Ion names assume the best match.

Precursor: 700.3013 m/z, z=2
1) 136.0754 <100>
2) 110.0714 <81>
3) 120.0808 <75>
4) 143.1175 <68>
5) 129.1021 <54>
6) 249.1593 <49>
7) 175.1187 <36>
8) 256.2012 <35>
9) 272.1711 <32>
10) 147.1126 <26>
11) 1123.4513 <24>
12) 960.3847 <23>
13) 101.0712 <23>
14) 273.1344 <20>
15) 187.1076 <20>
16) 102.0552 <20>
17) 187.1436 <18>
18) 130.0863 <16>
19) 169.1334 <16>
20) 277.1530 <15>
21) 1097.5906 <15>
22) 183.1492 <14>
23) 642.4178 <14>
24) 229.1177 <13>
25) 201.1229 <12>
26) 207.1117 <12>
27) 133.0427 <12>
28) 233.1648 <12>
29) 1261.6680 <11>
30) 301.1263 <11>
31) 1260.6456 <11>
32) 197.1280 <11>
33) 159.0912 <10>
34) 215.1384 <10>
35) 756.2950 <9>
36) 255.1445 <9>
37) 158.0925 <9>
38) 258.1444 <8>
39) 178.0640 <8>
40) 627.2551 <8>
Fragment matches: 175.12 = y1 | 627.26 = y4 | 756.30 = y5 | 960.38 = y7 | 1123.45 = y8 | 277.15 = b2 | 158.09 = y1-NH3 | 249.16 = a2 | 102.06 = Imm-E | 120.08 = Imm-F | 133.04 = Imm-C(cam) | 136.08 = Imm-Y
Top hit: YLYGFEEYC[Carbamidomethyl]R
Posterior probability: 99%
PTMs: carbamidomethylation on C9
Theoretical neutral mass: 1398.5914 Da
Precursor mass error: -2.4 ppm
Explained intensity: 39%
Bond coverage: 5 of 9
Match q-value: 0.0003
Measured neutral mass: 1398.588 Da

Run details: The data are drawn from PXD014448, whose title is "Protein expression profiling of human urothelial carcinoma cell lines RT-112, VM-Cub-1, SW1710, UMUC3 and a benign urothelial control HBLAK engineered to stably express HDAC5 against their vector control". The sample derives from Homo sapiens. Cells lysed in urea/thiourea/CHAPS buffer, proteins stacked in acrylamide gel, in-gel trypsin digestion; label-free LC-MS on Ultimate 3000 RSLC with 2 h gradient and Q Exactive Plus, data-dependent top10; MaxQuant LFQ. Sample conditions: strain: HBLAK; material: cultured cells; genotype: empty vector control; health: benign urothelial; medium: CnT-Prime epithelial culture medium. Enzyme used for proteolysis: trypsin. Fragmented using HCD.